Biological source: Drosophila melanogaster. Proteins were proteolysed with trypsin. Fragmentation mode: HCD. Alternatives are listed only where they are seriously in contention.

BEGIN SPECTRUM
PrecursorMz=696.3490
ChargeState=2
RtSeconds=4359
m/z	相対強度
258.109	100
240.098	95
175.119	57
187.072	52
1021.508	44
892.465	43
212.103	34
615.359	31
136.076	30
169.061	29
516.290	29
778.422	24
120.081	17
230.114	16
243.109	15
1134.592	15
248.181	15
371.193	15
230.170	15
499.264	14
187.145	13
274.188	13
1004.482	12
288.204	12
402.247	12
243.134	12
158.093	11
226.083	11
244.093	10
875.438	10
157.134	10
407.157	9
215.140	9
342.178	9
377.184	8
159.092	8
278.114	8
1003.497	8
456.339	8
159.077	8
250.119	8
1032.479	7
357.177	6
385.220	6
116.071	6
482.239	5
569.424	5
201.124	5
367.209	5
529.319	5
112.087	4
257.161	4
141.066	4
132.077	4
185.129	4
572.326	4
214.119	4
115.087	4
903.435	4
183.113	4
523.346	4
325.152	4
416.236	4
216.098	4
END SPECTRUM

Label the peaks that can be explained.
* 112.09 = immonium R-17
* 136.08 = immonium Y
* 157.13 = internal AL-28
* 158.09 = y(1)-17
* 159.08 = a(2)
* 169.06 = b(2)-18
* 175.12 = y(1)
* 185.13 = internal AL
* 187.07 = b(2)
* 214.12 = internal VN
* 215.14 = internal LE-28
* 216.10 = internal EN-28
* 226.08 = internal EN-18
* 230.11 = a(3)
* 240.10 = b(3)-18
* 243.11 = internal NQ
* 243.13 = internal LE
* 244.09 = internal EN
* 250.12 = internal NY-28
* 257.16 = y(2)-17
* 258.11 = b(3)
* 274.19 = y(2)
* 278.11 = internal NY
* 342.18 = internal VNQ
* 357.18 = internal LEN
* 371.19 = b(4)
* 377.18 = internal NYV
* 385.22 = y(3)-17
* 402.25 = y(3)
* 407.16 = internal ENY
* 499.26 = y(4)-17
* 516.29 = y(4)
* 615.36 = y(5)
* 778.42 = y(6)
* 875.44 = y(7)-17
* 892.47 = y(7)
* 1003.50 = y(8)-18
* 1004.48 = y(8)-17
* 1021.51 = y(8)
* 1134.59 = y(9)

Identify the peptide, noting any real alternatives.
(+42.01)-GSALENYVNQVR
Confidence: very strong, 99%

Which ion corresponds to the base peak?
mz=258.109; ion=b(3); description=the first 3 residues (GSA), charge 1+